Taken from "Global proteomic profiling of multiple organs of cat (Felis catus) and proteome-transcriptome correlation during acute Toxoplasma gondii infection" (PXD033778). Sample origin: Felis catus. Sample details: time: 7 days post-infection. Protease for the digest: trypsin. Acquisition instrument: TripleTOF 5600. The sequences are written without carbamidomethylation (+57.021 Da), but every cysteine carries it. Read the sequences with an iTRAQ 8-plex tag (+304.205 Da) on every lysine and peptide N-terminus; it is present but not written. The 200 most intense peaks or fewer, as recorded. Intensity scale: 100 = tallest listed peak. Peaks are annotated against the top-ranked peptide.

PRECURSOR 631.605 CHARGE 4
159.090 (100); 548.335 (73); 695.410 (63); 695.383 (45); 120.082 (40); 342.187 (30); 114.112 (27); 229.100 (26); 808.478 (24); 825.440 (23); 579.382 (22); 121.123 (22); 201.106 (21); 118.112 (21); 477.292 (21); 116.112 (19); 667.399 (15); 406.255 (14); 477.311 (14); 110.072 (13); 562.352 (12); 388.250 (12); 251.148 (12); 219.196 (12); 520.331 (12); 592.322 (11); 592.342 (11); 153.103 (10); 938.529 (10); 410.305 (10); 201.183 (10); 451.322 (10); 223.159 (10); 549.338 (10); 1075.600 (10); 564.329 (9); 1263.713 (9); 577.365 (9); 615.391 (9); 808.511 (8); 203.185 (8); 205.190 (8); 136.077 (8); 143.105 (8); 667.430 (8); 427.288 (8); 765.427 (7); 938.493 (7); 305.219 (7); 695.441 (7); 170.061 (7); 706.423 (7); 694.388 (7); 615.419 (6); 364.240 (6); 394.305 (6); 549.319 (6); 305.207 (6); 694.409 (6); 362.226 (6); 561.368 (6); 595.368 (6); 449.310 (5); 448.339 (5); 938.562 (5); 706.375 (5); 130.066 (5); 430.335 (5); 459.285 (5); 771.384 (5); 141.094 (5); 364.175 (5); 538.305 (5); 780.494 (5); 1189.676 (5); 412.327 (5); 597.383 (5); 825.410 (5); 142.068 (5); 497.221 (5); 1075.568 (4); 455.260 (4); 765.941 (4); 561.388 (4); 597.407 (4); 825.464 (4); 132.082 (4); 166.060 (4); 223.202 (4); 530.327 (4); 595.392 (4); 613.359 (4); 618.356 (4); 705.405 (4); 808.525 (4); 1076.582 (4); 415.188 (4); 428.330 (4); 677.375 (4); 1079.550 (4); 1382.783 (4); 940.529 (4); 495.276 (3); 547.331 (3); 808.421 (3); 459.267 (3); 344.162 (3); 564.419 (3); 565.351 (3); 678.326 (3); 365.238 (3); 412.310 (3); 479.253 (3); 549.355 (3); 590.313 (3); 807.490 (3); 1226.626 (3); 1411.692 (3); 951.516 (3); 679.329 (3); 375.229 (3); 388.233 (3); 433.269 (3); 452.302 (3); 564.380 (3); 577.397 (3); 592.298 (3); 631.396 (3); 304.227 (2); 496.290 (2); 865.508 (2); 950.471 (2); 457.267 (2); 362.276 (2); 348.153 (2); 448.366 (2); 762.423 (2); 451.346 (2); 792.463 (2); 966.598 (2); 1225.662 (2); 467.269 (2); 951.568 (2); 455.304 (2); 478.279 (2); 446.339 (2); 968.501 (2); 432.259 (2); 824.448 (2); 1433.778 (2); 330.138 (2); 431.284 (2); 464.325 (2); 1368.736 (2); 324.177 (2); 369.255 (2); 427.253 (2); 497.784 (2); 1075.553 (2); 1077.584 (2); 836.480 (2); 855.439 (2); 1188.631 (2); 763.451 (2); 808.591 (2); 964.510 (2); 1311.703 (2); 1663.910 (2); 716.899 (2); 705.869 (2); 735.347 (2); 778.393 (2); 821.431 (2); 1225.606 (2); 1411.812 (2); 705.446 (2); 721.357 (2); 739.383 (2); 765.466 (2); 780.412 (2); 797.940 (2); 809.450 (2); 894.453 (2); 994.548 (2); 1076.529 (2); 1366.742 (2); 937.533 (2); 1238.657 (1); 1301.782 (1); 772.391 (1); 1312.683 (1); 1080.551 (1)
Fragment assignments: H immonium (110.07); reporter (114.11); reporter (116.11); reporter (118.11); W immonium (159.09); int(PM-CO) (201.11); int(PM) (229.10); int(IH) (251.15); int(PML) (342.19); b1 (406.26); a2 (449.31); y1 (451.32); b2-H2O (459.29); b2 (477.29); y9 3+ (478.28); int(MLIH) (495.28); int(HIMD) (497.22); a3 (520.33); b3-H2O (530.33); y6 2+ (538.31); b3 (548.34); b3 isotope (549.34); y2-H2O (561.37); y2-NH3 (562.35); y2 (579.38); y3-NH3 (677.38); y3 (694.41); b4 (695.41); y9 2+ (716.90); y10 2+ (765.43); a5 (780.49); y4-NH3 (808.42); b5 (808.48); y4 (825.44); y5 (938.53); b6 (994.55); y6 (1075.60); y8 (1301.78)
Candidates, best first:
1. TAAFIWPMLIHIMDQK, firm
Modified residues: only the fixed ones | Elemental formula: C104[13C]14H187N27[15N]2O27S2 | Cleavages seen: 14 of 15 | Protein: RNA helicase (DDX42, A0ABI7X8T2) | Measured neutral mass: 2522.391 Da | Order taken from the database: none